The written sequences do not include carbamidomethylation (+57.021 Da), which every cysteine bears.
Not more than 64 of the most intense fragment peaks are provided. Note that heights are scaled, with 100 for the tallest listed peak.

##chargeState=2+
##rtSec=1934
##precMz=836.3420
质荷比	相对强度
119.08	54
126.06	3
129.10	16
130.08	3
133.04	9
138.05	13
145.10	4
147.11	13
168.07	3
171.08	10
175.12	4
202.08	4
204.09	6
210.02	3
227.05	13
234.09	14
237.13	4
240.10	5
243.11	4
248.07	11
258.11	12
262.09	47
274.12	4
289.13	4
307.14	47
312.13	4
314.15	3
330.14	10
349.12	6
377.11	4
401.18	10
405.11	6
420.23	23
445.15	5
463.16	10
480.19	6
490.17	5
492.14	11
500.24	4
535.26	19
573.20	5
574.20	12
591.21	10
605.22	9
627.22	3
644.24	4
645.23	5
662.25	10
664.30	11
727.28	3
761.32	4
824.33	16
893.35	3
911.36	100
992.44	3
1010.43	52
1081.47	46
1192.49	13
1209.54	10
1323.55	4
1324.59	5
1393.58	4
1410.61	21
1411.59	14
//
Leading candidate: TCSNQAVSCEDLCK, probability 99%
PTMs: only the fixed ones | Precursor error: -0.2 ppm | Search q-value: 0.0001
Fragment matches: y7 = 911.36 | y8 = 1010.43 | y2 = 307.14 | b2 = 262.09 | y9 = 1081.47 | y3 = 420.23 | y12 = 1410.61 | y4 = 535.26 | y1-H2O = 129.10 | y6 = 824.33 | a2 = 234.09 | y1 = 147.11 | y10-NH3 = 1192.49 | b5-NH3 = 574.20 | internal-CS = 248.07 | y5 = 664.30 | internal-SCED = 492.14 | internal-SNQ = 330.14 | b4 = 463.16 | b5 = 591.21 | y10 = 1209.54 | internal-SNQA = 401.18 | b6 = 662.25 | immonium C(cam) = 133.04 | b3 = 349.12 | internal-CED = 405.11 | b5-H2O = 573.20 | b6-NH3 = 645.23 | internal-CSNQ = 490.17 | b4-H2O = 445.15 | y11 = 1323.55 | internal-SCE = 377.11 | b6-H2O = 644.24 | internal-SN = 202.08 | internal-NQ = 243.11 | internal-LC = 274.12 | y12-NH3 = 1393.58 | y2-H2O = 289.13 | b7 = 761.32 | internal-SNQ-H2O = 312.13 | y7-H2O = 893.35 | y1-NH3 = 130.08

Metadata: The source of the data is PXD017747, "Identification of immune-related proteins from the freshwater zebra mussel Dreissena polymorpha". organism=Dreissena polymorpha. Proteolysis: trypsin. Analysis was carried out on Q Exactive HF.